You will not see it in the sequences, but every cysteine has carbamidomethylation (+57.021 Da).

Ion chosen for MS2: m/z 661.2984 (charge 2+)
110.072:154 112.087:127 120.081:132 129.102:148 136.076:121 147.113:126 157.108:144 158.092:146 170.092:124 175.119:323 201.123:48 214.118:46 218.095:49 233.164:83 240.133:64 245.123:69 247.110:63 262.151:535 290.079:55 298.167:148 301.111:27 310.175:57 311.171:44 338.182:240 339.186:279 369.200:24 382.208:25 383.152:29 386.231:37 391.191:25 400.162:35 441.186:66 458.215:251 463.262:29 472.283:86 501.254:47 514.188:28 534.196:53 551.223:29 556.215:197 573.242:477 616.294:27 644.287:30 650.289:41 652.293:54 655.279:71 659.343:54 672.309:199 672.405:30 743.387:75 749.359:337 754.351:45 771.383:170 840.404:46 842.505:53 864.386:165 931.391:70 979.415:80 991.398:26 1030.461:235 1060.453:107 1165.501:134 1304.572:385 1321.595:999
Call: RWDDVVCESR
Certainty: 99%
Modified residues: only the fixed ones; Formula: C54H84N18O19S; Matched intensity: 60%; Cleavages seen: 9 of 9; From protein: Laminin subunit beta-2 (Lamb2, Q61292)
Marked peaks:
| m/z | ion |
|---|---|
| 112.087 | immonium R-NH3 |
| 157.108 | y1-H2O |
| 158.092 | y1-NH3 |
| 175.119 | y1 |
| 245.123 | y2-NH3 |
| 262.151 | y2 |
| 290.079 | int(CE) |
| 391.191 | y3 |
| 441.186 | b3-NH3 |
| 458.215 | b3 |
| 534.196 | y4-NH3 |
| 551.223 | y4 |
| 556.215 | b4-NH3 |
| 573.242 | b4 |
| 650.289 | y5 |
| 652.293 | p-H2O 2+ |
| 655.279 | b5-NH3 |
| 672.309 | b5 |
| 743.387 | a6 |
| 749.359 | y6 |
| 754.351 | b6-NH3 |
| 771.383 | b6 |
| 864.386 | y7 |
| 979.415 | y8 |
| 1060.453 | b8 |
| 1165.501 | y9 |
| 1321.595 | p |

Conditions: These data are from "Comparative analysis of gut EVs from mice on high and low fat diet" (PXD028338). Organism(s): Mus musculus. The sample: material: small intestine-derived extracellular vesicles; treatment: high-fat diet; extract: ultracentrifugation and sucrose cushion EV pellet. The digestion used trypsin. What were the spectra measured on? Q Exactive HF.